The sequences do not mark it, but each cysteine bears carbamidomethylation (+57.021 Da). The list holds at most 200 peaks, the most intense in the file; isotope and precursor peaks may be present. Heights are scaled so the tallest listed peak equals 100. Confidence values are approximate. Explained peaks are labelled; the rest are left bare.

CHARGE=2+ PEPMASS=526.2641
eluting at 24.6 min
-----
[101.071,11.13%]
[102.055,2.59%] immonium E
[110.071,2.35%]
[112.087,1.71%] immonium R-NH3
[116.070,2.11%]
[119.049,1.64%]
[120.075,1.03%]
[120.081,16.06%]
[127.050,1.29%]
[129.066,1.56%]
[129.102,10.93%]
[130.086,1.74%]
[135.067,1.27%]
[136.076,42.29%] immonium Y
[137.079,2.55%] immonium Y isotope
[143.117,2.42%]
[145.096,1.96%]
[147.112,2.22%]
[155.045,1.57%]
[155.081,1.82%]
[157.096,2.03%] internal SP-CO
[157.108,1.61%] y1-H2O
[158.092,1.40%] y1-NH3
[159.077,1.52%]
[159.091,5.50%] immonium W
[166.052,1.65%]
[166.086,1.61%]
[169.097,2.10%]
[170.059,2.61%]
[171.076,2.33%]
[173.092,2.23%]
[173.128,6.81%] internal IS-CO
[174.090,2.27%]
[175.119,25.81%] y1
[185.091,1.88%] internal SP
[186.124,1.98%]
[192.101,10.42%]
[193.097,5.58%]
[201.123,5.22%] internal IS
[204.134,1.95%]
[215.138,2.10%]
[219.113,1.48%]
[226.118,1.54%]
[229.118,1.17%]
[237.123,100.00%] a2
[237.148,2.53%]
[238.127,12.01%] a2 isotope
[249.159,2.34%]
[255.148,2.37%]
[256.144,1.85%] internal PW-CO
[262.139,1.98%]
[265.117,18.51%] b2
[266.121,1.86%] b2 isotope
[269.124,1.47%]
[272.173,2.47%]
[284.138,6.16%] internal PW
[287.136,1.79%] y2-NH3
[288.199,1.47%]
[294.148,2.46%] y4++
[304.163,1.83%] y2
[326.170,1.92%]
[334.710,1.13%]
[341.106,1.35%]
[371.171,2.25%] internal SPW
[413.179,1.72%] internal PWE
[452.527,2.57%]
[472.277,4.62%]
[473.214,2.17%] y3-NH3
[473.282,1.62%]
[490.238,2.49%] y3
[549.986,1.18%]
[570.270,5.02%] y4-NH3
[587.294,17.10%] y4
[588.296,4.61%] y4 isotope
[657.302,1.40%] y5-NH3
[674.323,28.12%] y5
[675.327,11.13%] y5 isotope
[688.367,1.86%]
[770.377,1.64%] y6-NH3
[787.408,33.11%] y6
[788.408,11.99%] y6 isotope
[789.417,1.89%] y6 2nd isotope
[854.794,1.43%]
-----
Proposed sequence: TYISPWER
Estimated confidence: 0.99
Molecular formula: C49H70N12O14
Error: +0.2 ppm
Bonds covered: 6 of 7
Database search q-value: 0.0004
Protein match: Myozenin-1 (MYOZ1, Q9NP98)
Organism: Homo sapiens
Residues the ladder does not order: T1-Y2

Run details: Sample species: Homo sapiens. Sample conditions: material: normal palmar fascia explant tissue; clinical group: normal (carpal tunnel surgery control). The proteins underwent trypsin digestion. What were the spectra measured on? Q Exactive.